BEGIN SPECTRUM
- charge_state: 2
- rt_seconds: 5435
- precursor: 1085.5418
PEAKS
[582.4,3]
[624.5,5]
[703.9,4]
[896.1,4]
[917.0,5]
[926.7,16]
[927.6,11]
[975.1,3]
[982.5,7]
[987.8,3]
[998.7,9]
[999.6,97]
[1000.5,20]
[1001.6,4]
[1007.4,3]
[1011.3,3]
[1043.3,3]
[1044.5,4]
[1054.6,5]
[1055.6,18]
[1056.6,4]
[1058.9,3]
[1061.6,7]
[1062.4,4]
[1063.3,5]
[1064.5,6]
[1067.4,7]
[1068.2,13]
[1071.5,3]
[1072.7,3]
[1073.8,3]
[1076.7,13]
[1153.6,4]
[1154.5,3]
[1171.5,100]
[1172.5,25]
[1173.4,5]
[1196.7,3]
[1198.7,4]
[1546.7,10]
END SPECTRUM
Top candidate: [+304.2071]-YRPYDGAASAYAQNYR
Confidence in the match: fairly confident
Theoretical neutral mass: 2169.0564 Da | Share of listed intensity explained: 66% | Backbone bonds with an ion: 5 of 15 | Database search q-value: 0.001 | Measured neutral mass: 2169.069 Da
Marked peaks: 1171.5 (y11+), 1546.7 (y14+ +PYD), 624.5 (b2+ +[+304.2071]-YR), 999.6 (b5+ +PYD), 1198.7 (b8+ +GAA), 917.0 (b14++), 998.7 (b15++ +Y), 1153.6 (y11-H2O+), 982.5 (b5-NH3+), 1076.7 (precursor-H2O++), 1000.5 (b5+ iso1), 1172.5 (y11+ iso1)

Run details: The sample material stems from Homo sapiens. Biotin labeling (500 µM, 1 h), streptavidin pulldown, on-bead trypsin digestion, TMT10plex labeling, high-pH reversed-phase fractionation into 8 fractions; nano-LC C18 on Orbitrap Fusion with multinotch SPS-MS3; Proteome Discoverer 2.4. Conditions of this sample: strain: HEK293A; material: cells; extract: streptavidin pulldown of biotinylated proteins; multiplexed conditions: Galphaq(Q209L)-TurboID, Galphaq(wild type)-TurboID, TurboID-CaaX control. The protease here was trypsin. How were the spectra acquired? On Orbitrap Fusion, using CID. Low-resolution MS/MS; allow 0.5 m/z on fragment masses.